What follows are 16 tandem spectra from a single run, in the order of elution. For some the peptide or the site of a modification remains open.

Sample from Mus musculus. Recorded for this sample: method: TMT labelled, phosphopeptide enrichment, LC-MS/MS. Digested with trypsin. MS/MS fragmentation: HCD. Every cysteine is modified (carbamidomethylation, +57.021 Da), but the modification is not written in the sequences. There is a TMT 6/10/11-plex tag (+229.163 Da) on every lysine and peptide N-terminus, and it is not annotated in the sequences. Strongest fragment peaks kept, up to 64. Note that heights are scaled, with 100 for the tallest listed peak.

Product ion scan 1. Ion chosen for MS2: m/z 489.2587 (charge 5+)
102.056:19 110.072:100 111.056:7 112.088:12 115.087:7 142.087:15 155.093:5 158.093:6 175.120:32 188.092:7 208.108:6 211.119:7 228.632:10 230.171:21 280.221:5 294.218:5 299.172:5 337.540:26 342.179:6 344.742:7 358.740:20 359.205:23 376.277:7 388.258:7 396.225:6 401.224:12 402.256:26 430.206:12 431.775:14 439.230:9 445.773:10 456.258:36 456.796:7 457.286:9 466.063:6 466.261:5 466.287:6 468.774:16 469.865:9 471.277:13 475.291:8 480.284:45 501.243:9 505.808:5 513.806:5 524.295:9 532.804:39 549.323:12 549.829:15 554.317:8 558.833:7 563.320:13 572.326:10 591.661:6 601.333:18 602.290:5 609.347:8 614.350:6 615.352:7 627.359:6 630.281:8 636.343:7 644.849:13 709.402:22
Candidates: {"KESSS[+79.9663]PSHQARPGVPPSR": "90%", "KESS[+79.9663]SPSHQARPGVPPSR": "5%"}
The doubt is over which residue is modified.
Chemical formula: C95[13C]8H171N30[15N]2O34P
Bond coverage: 12 of 17
Protein match: Tau-tubulin kinase 1 (Ttbk1, Q6PCN3)
Organism: Mus musculus
Ion assignments (first sequence):
175.120  y1+ +R
359.205  y3+ +PS
456.258  y4+ +P
228.632  y4++
709.402  y7+ +PGV
468.774  y9++ +AR
532.804  y10++ +Q
601.333  y11++ +H
401.224  y11+++
644.849  y12++ +S
294.218  b1++ +K
358.740  b2++ +E
402.256  b3++ +S
445.773  b4++ +S
158.093  y1-NH3+
342.179  y3-NH3+
439.230  y4-NH3+
524.295  y10-NH3++
480.284  b5-H3PO4++
572.326  b7-H3PO4++
102.056  imm(E)
110.072  imm(H)
112.088  imm(R-NH3)
230.171  intact tag

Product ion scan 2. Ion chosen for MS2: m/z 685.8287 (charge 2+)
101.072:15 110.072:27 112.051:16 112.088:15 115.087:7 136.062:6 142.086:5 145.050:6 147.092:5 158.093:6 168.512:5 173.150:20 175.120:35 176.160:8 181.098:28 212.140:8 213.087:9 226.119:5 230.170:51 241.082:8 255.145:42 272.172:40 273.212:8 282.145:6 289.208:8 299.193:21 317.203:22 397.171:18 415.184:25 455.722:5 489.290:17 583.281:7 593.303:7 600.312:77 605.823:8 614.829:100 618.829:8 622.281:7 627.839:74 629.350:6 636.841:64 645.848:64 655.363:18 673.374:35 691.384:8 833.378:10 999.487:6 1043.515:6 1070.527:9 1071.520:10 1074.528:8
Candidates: {"SATTT[+79.9663]PSGSPR": "65%", "SATT[+79.9663]TPSGSPR": "25%"}
The doubt is over which residue is modified.
Protein match: AP2-associated protein kinase 1 (Aak1, Q3UHJ0)
Organism: Mus musculus
Ion assignments (first sequence):
175.120  y1+ +R
272.172  y2+ +P
600.312  y6+
317.203  b1+ +S
489.290  b3+ +AT
158.093  y1-NH3+
255.145  y2-NH3+
583.281  y6-NH3+
673.374  b5-H3PO4+
289.208  a1+
636.841  parent-H3PO4++
112.088  imm(R-NH3)
230.170  intact tag

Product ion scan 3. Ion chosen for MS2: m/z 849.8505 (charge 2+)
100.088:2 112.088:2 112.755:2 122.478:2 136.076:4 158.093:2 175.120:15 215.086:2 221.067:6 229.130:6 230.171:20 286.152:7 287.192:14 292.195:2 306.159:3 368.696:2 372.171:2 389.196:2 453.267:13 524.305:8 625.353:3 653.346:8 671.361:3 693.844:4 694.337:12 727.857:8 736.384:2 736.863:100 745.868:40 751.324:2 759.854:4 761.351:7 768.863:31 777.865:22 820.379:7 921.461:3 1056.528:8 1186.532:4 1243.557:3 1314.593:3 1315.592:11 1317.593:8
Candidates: {"GPS[+79.9663]AEM[+15.9949]QGYM[+15.9949]MR": "99%"}
Chemical formula: C63[13C]4H109N17[15N]O25PS3
Bond coverage: 4 of 11
Protein match: Ras/Rap GTPase-activating protein SynGAP (Syngap1, F6SEU4)
Organism: Mus musculus
Ion assignments:
175.120  y1+ +R
306.159  y2+ +M
287.192  b1+ +G
751.324  b5+
158.093  y1-NH3+
389.196  y3-CH4SO+
453.267  b3-H3PO4+
524.305  b4-H3PO4+
653.346  b5-H3PO4+
112.088  imm(R-NH3)
136.076  imm(Y)
230.171  intact tag

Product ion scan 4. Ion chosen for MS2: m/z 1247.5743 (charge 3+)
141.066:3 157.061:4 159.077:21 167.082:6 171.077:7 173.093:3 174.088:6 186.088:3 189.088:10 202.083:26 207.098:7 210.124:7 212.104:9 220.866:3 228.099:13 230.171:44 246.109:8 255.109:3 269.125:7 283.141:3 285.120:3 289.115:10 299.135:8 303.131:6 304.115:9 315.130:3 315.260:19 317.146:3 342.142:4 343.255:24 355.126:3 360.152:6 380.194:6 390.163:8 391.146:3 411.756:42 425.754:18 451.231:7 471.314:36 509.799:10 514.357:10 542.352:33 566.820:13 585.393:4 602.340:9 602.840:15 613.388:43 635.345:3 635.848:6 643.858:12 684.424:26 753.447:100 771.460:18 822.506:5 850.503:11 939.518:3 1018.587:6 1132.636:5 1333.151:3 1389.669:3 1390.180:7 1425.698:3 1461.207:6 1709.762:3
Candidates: {"IQAAAS[+79.9663]PPANATAASDTNAGDRGQTNNAASASASNST": "90%"}
Chemical formula: C142[13C]4H240N48[15N]O64P
Bond coverage: 6 of 36
Protein match: Glycogen synthase kinase-3 beta (Gsk3b, Q9WV60)
Organism: Mus musculus
Ion assignments:
207.098  y2+ +ST
343.255  b1+ +I
471.314  b2+ +Q
542.352  b3+ +A
613.388  b4+ +A
684.424  b5+ +A
189.088  y2-H2O+
303.131  y3-H2O+
304.115  y3-NH3+
390.163  y4-H2O+
391.146  y4-NH3+
753.447  b6-H3PO4+
850.503  b7-H3PO4+
1018.587  b9-H3PO4+
1132.636  b10-H3PO4+
315.260  a1+
514.357  a3+
585.393  a4+
141.066  internal AS-H2O
159.077  internal AS
173.093  internal AT
174.088  internal SN-CO
186.088  internal AN
202.083  internal SN
228.099  internal SAS-H2O
246.109  internal SAS
283.141  internal PAN
289.115  internal SNS
317.146  internal ASAS
360.152  internal SASN
380.194  internal PPAN
451.231  internal PPANA
230.171  intact tag

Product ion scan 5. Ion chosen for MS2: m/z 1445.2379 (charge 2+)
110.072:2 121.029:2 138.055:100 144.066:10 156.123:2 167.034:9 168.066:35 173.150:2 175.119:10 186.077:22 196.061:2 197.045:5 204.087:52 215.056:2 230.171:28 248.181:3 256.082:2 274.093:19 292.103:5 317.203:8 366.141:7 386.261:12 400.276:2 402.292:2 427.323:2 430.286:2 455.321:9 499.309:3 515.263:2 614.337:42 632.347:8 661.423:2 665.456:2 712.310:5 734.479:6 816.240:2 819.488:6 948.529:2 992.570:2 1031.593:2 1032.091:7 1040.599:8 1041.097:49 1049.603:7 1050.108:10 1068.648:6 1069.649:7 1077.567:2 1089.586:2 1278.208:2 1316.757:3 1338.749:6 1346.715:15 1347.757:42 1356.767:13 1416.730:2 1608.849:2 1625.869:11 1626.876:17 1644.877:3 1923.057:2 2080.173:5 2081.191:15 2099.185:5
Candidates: {"SLS[+79.9663]DPKPLS[+79.9663]PTAEESAKER": "98%"}
Chemical formula: C110[13C]12H206N27[15N]3O45P2
Bond coverage: 9 of 18
Protein match: Protein bassoon (Bsn, O88737)
Organism: Mus musculus
Ion assignments:
175.119  y1+ +R
661.423  y3+ +KE
819.488  y5+ +SA
948.529  y6+ +E
1077.567  y7+ +E
1346.715  y10+ +PTA
1089.586  y15++
317.203  b1+ +S
430.286  b2+ +L
712.310  b4+ +S[+79.9663]D
1625.869  y13-H3PO4+
2080.173  y15-H3PO4+
1040.599  y15-H3PO4++
499.309  b3-H3PO4+
614.337  b4-H3PO4+
1068.648  b6-H3PO4+
402.292  a2+
230.171  intact tag
1069.649  b6-H3PO4+ M+1
1626.876  y13-H3PO4+ M+1

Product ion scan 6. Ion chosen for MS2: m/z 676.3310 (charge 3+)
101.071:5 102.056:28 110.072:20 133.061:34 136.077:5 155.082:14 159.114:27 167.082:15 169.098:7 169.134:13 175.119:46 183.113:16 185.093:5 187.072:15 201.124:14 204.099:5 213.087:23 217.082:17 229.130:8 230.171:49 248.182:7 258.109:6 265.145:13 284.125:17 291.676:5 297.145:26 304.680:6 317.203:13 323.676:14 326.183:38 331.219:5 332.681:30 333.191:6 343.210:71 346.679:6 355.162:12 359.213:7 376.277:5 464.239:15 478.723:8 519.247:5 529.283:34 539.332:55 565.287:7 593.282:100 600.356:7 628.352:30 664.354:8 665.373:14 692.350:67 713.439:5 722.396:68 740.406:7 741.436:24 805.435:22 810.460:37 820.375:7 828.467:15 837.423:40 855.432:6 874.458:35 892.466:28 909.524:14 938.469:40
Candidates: {"SM[+15.9949]EVLSVTDGGS[+79.9663]PVPAR": "99%"}
Chemical formula: C79[13C]4H141N21[15N]O32PS
Bond coverage: 10 of 16
Protein match: Serine/threonine-protein kinase BRSK2 (Brsk2, Q69Z98)
Organism: Mus musculus
Ion assignments:
175.119  y1+ +R
343.210  y3+ +PA
539.332  y5+ +PV
820.375  y8+ +GGS[+79.9663]
317.203  b1+ +S
464.239  b2+ +M[+15.9949]
593.282  b3+ +E
692.350  b4+ +V
805.435  b5+ +L
892.466  b6+ +S
229.130  y2-NH3+
326.183  y3-NH3+
304.680  y6-H3PO4++
665.373  y7-H3PO4+
333.191  y7-H3PO4++
722.396  y8-H3PO4+
837.423  y9-H3PO4+
938.469  y10-H3PO4+
529.283  b3-CH4SO+
628.352  b4-CH4SO+
741.436  b5-CH4SO+
828.467  b6-CH4SO+
874.458  b6-H2O+
565.287  a3+
664.354  a4+
169.098  internal PA
183.113  internal LS-H2O
201.124  internal LS
217.082  internal TD
102.056  imm(E)
230.171  intact tag

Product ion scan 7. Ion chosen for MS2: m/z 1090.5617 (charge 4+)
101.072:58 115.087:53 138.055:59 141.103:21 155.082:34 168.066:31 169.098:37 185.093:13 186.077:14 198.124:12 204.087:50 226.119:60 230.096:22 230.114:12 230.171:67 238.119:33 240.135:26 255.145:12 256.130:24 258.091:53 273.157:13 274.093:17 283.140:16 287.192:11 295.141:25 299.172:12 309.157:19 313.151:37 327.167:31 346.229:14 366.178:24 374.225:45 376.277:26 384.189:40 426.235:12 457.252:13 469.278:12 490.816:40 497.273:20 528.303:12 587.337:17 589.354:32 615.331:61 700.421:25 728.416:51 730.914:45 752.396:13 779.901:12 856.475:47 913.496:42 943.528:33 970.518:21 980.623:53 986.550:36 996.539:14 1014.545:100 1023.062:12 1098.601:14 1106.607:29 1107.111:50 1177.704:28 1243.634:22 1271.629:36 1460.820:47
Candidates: {"GSPGSIQGTPCPGTQLGPQPAASPSQLPADQS[+79.9663]PHTLRK": "90%"}
Chemical formula: C178[13C]8H303N52[15N]2O62PS
Bond coverage: 12 of 37
Protein match: Rho GTPase-activating protein 44 (Arhgap44, Q5SSM3)
Organism: Mus musculus
Ion assignments:
376.277  y1+ +K
980.623  y6+
490.816  y6++
779.901  y11++
287.192  b1+ +G
374.225  b2+ +S
528.303  b4+ +PG
615.331  b5+ +S
728.416  b6+ +I
856.475  b7+ +Q
913.496  b8+ +G
1014.545  b9+ +T
1271.629  b11+ +PC
1177.704  y8-H3PO4+
589.354  y8-H3PO4++
1460.820  y11-H3PO4+
730.914  y11-H3PO4++
943.528  y15-H3PO4++
1106.607  y19-H3PO4++
996.539  b9-H2O+
346.229  a2+
587.337  a5+
700.421  a6+
986.550  a9+
1243.634  a11+
230.114  internal AAS
238.119  internal GTP-H2O
240.135  internal PAA
256.130  internal GTP
283.140  internal GPQ
295.141  internal PSQ-H2O
299.172  internal IQG
313.151  internal PSQ
327.167  internal PAAS
384.189  internal QGTP
426.235  internal PSQL
497.273  internal PGTQL
101.072  imm(Q)
230.171  intact tag
1107.111  y19-H3PO4++ M+1

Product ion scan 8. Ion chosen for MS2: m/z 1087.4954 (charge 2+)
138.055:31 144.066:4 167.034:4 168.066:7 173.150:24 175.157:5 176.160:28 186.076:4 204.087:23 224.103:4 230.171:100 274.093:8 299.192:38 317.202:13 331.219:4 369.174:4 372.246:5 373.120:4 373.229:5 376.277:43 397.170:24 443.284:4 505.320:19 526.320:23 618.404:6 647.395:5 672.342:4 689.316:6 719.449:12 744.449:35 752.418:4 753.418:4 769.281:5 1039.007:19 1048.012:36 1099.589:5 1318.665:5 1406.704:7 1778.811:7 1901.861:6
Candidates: {"S[+79.9663]PCDSGYSYETIEK": "95%"}
Chemical formula: C85[13C]8H143N18[15N]2O35PS
Bond coverage: 7 of 13
Protein match: Microtubule-associated protein 1B (Map1b, P14873)
Organism: Mus musculus
Ion assignments:
376.277  y1+ +K
505.320  y2+ +E
618.404  y3+ +I
719.449  y4+ +T
1318.665  y9+
397.170  b1+ +S[+79.9663]
769.281  b4+ +PCD
369.174  a1+
230.171  intact tag

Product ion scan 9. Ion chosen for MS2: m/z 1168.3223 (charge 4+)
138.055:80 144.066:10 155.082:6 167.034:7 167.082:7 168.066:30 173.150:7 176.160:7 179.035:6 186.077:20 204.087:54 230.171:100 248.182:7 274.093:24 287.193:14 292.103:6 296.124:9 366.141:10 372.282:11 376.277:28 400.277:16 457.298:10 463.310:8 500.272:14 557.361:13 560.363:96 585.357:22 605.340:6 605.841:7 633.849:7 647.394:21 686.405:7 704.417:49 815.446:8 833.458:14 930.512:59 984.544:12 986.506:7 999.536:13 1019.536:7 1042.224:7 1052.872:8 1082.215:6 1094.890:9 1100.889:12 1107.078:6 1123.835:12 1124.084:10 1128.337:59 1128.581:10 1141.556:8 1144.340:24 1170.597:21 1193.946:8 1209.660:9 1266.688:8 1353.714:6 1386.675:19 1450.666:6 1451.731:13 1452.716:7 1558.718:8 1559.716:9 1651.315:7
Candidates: {"GLGQM[+15.9949]TTNADTDGDSYKDKTESVTSGPLS[+79.9663]PEGSPSK": "90%"}
Chemical formula: C182[13C]16H322N45[15N]4O75PS
Bond coverage: 12 of 35
Protein match: Beta-adducin (Add2, Q9QYB8)
Organism: Mus musculus
Ion assignments:
376.277  y1+ +K
463.310  y2+ +S
560.363  y3+ +P
647.394  y4+ +S
704.417  y5+ +G
833.458  y6+ +E
930.512  y7+ +P
287.193  b1+ +G
400.277  b2+ +L
457.298  b3+ +G
585.357  b4+ +Q
1450.666  b12+
686.405  y5-H2O+
815.446  y6-H2O+
999.536  y8-H3PO4+
500.272  y8-H3PO4++
605.340  y10-H3PO4++
1266.688  y11-H3PO4+
633.849  y11-H3PO4++
1353.714  y12-H3PO4+
1170.597  b10-CH4SO+
1386.675  b12-CH4SO+
1558.718  b14-CH4SO+
372.282  a2+
557.361  a4+
230.171  intact tag
605.841  y10-H3PO4++ M+1
1559.716  b14-CH4SO+ M+1

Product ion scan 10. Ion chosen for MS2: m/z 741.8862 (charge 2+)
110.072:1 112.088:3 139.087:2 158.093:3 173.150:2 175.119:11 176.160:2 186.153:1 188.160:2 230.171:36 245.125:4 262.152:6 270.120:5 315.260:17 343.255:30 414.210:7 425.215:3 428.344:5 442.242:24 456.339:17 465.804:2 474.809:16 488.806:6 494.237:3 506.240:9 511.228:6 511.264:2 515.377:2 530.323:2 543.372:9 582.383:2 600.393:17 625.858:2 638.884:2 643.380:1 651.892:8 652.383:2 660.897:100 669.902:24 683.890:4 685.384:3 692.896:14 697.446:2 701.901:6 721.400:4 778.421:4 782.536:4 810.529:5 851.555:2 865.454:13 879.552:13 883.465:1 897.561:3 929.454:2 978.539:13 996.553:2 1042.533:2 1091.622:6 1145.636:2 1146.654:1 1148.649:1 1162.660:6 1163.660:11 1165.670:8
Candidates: {"LISGPLS[+79.9663]PM[+15.9949]SR": "99%"}
Chemical formula: C58[13C]4H109N15[15N]O21PS
Bond coverage: 9 of 10
Protein match: Protein PRRC2A (Prrc2a, Q7TSC1)
Organism: Mus musculus
Ion assignments:
175.119  y1+ +R
262.152  y2+ +S
506.240  y4+ +PM[+15.9949]
343.255  b1+ +L
456.339  b2+ +I
543.372  b3+ +S
600.393  b4+ +G
697.446  b5+ +P
810.529  b6+ +L
158.093  y1-NH3+
245.125  y2-NH3+
442.242  y4-CH4SO+
929.454  y9-H3PO4+
1042.533  y10-H3PO4+
582.383  b4-H2O+
879.552  b7-H3PO4+
315.260  a1+
428.344  a2+
515.377  a3+
782.536  a6+
692.896  parent-H3PO4++
112.088  imm(R-NH3)
230.171  intact tag

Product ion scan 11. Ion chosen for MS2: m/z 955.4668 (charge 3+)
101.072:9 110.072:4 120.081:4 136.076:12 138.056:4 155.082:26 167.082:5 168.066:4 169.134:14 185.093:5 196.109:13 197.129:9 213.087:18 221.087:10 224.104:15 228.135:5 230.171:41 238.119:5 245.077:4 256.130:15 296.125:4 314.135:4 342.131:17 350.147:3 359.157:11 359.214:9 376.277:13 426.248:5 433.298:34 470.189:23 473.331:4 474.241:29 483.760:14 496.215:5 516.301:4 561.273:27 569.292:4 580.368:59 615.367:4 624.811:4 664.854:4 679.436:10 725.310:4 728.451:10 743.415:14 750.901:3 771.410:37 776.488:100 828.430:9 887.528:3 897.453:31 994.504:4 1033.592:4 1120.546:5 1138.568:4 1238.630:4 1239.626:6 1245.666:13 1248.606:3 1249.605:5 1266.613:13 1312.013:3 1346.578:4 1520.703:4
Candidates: {"EDSPLGS[+79.9663]PGSQPGTPDEQPVFGK": "95%"}
Chemical formula: C116[13C]8H193N28[15N]2O45P
Bond coverage: 13 of 22
Protein match: Ermin (Ermn, Q5EBJ4)
Organism: Mus musculus
Ion assignments:
376.277  y1+ +K
433.298  y2+ +G
580.368  y3+ +F
679.436  y4+ +V
776.488  y5+ +P
1033.592  y7+ +EQ
1245.666  y9+ +PD
750.901  y12++ +PGT
359.214  b1+ +E
474.241  b2+ +D
561.273  b3+ +S
771.410  b5+ +PL
828.430  b6+ +G
887.528  y6-NH3+
664.854  y10-H2O++
897.453  b7-H3PO4+
994.504  b8-H3PO4+
1138.568  b10-H3PO4+
1266.613  b11-H3PO4+
1346.578  b11-H2O+
743.415  a5+
155.082  internal PG
167.082  internal SP-H2O
169.134  internal PV-CO
185.093  internal SP
197.129  internal PV
213.087  internal PD
238.119  internal PGT-H2O
245.077  internal DE
256.130  internal PGT
296.125  internal TPD-H2O
314.135  internal TPD
342.131  internal PDE
470.189  internal PDEQ
101.072  imm(Q)
120.081  imm(F)
230.171  intact tag

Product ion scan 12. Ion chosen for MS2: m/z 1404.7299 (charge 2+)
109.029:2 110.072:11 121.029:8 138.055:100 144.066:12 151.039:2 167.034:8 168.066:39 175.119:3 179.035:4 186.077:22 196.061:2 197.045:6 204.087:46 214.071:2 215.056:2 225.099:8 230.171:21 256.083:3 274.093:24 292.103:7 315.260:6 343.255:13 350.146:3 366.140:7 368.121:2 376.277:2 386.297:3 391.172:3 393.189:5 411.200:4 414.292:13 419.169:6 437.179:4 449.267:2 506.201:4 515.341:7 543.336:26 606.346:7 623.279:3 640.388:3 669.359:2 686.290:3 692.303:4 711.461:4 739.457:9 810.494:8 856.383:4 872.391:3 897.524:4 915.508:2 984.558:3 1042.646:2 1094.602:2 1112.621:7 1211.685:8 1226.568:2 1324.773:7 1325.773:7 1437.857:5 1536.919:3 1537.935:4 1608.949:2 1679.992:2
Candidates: {"LAEPVASSQVLIVAAAAPTS[+79.9663]PDHSPA": "90%", "LAEPVASSQVLIVAAAAPT[+79.9663]SPDHSPA": "5%"}
The doubt is over which residue is modified.
Chemical formula: C118[13C]4H200N30[15N]O42P
Bond coverage: 15 of 25
Protein match: Voltage-dependent calcium channel beta subunit-associated regulatory protein (Cbarp, Q66L44)
Organism: Mus musculus
Ion assignments (first sequence):
411.200  y4+
623.279  y6+ +PD
343.255  b1+ +L
414.292  b2+ +A
543.336  b3+ +E
640.388  b4+ +P
739.457  b5+ +V
810.494  b6+ +A
897.524  b7+ +S
984.558  b8+ +S
1112.621  b9+ +Q
1211.685  b10+ +V
1324.773  b11+ +L
1437.857  b12+ +I
1536.919  b13+ +V
393.189  y4-H2O+
692.303  y7-H3PO4+
1094.602  b9-H2O+
315.260  a1+
386.297  a2+
515.341  a3+
711.461  a5+
350.146  internal PDH
437.179  internal PDHS
110.072  imm(H)
230.171  intact tag
1325.773  b11+ M+1
1537.935  b13+ M+1

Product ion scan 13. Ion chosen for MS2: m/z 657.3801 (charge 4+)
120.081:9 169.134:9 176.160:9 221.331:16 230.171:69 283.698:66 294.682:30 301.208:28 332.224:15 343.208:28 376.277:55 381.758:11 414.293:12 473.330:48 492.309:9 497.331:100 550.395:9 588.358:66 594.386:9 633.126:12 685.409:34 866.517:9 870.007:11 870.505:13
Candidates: {"AIT[+79.9663]PPVASPVGRPLYLPPDK": "90%"}
Chemical formula: C114[13C]8H199N26[15N]2O33P
Bond coverage: 6 of 19
Protein match: Trafficking protein particle complex subunit 14 (Trappc14, Q3UTZ3)
Organism: Mus musculus
Ion assignments:
376.277  y1+ +K
588.358  y3+ +PD
294.682  y3++
685.409  y4+ +P
343.208  y4++
870.007  y14++
301.208  b1+ +A
414.293  b2+ +I
497.331  b3-H3PO4+
594.386  b4-H3PO4+
230.171  intact tag
870.505  y14++ M+1

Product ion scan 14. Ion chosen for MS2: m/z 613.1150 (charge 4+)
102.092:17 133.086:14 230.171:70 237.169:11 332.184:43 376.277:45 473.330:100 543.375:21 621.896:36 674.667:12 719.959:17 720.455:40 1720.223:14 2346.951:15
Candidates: {"LLSPGTSKIT[+79.9663]PTELPK": "80%"}
Ion assignments:
376.277  y1+ +K
473.330  y2+ +P
237.169  y2++
543.375  b3+ +LLS
621.896  b8++
719.959  b10-H3PO4++
230.171  intact tag

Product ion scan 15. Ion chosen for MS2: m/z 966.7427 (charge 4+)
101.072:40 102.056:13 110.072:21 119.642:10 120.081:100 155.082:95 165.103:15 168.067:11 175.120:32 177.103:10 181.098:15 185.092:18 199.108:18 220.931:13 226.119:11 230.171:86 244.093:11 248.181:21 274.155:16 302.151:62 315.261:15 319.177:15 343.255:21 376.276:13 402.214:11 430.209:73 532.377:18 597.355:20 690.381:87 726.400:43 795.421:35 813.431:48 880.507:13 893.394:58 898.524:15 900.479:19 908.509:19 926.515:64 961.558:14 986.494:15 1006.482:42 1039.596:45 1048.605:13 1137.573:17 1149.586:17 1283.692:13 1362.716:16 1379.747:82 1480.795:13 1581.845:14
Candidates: {"LGGS[+79.9663]AESLIPGFQPTQGDAFTTPSFSAGTAEKR": "99%"}
Chemical formula: C162[13C]8H266N41[15N]2O57P
Bond coverage: 12 of 32
Protein match: AP2-associated protein kinase 1 (Aak1, Q3UHJ0)
Organism: Mus musculus
Ion assignments:
175.120  y1+ +R
532.377  y2+ +K
961.558  y7+
1048.605  y8+ +S
1379.747  y11+ +PSF
690.381  y11++
1480.795  y12+ +T
1581.845  y13+ +T
900.479  y15++ +AF
986.494  y17++ +GD
1149.586  y20++ +PTQ
343.255  b1+ +L
1137.573  b9+
1362.716  y11-NH3+
597.355  b5-H3PO4+
726.400  b6-H3PO4+
813.431  b7-H3PO4+
893.394  b7-H2O+
926.515  b8-H3PO4+
1006.482  b8-H2O+
1039.596  b9-H3PO4+
315.261  a1+
155.082  internal PG
181.098  internal PT-H2O
185.092  internal PS
199.108  internal PT
226.119  internal QP
244.093  internal GDA
302.151  internal PGF
430.209  internal PGFQ
101.072  imm(Q)
102.056  imm(E)
120.081  imm(F)
230.171  intact tag

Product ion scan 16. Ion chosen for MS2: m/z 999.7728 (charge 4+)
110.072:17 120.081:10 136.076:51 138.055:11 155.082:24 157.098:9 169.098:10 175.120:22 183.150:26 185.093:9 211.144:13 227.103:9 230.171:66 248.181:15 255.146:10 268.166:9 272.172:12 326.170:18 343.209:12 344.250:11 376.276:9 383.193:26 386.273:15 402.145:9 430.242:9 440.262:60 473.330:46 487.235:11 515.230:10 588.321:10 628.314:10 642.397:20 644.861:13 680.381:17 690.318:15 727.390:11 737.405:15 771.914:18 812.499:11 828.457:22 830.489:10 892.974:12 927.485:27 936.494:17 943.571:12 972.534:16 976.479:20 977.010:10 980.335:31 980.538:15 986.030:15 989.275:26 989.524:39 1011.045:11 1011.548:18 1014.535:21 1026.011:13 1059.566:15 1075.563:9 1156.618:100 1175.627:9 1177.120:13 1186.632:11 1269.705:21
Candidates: {"SEEDKQLANS[+79.9663]LESVGPIDYILPSCGIIVSAPR": "98%"}
Chemical formula: C166[13C]8H286N41[15N]2O59PS
Bond coverage: 15 of 31
Protein match: Phosphatidylinositide phosphatase SAC2 (Inpp5f, Q8CDA1)
Organism: Mus musculus
Ion assignments:
175.120  y1+ +R
272.172  y2+ +P
343.209  y3+ +A
430.242  y4+ +S
642.397  y6+ +IV
812.499  y8+ +GI
972.534  y9+ +C
1059.566  y10+ +S
1156.618  y11+ +P
1269.705  y12+ +L
690.318  b4+
1175.627  b6+ +KQ
588.321  b6++
644.861  b7++ +L
680.381  b8++ +A
737.405  b9++ +N
255.146  y2-NH3+
771.914  b10-H3PO4++
828.457  b11-H3PO4++
892.974  b12-H3PO4++
936.494  b13-H3PO4++
976.479  b13-H2O++
986.030  b14-H3PO4++
1026.011  b14-H2O++
1014.535  b15-H3PO4++
1177.120  b18-H3PO4++
155.082  internal GP
157.098  internal VG
169.098  internal AP
183.150  internal PI-CO
185.093  internal PS
211.144  internal PI
268.166  internal GPI
326.170  internal PID
383.193  internal GPID
402.145  internal PSCG
515.230  internal PSCGI
628.314  internal PSCGII
136.076  imm(Y)
230.171  intact tag